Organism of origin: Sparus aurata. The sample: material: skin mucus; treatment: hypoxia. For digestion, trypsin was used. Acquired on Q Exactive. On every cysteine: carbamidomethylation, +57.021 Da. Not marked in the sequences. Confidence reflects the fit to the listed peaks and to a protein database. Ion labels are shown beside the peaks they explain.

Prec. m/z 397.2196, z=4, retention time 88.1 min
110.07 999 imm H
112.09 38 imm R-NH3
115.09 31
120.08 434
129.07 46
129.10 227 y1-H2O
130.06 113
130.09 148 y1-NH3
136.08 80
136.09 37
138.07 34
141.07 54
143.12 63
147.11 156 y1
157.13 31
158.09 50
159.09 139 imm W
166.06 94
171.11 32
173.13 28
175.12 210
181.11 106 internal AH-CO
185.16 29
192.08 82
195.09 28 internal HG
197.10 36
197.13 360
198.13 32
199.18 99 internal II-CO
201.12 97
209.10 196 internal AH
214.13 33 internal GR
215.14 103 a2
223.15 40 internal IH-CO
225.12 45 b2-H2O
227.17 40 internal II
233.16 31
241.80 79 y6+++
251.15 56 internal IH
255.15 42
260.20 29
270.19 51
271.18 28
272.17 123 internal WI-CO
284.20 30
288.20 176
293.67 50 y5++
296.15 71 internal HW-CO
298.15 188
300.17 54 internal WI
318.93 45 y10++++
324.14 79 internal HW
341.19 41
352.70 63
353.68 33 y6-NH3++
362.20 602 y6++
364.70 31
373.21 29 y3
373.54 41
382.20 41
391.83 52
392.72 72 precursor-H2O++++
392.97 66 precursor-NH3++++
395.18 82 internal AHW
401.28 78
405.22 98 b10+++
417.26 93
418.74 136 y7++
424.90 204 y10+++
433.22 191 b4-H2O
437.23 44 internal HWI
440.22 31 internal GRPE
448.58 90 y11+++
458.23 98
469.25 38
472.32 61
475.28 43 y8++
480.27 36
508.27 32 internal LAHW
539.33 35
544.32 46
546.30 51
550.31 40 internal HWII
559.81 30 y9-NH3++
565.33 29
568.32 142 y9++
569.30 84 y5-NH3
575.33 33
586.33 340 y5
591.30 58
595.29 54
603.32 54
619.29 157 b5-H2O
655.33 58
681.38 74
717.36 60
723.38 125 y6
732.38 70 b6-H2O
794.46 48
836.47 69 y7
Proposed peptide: ELAHWIIHGRPEK, secure
Mods: none; Molecular formula: C73H112N22O18; Mass error: -2.0 ppm; Matched intensity: 60%; Bonds covered: 9 of 12; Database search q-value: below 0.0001; Protein: Sarcosine dehydrogenase, mitochondrial (SARDH, A0A671WXX2); Protein positions: 420-432
Likely co-fragmented peptide: LGLILHQLQR, 3+, precursor 397.58. Ions: 171.11 b2, 175.12 y1, 284.20 b3, 544.32 y4, 681.38 y5, 794.46 y6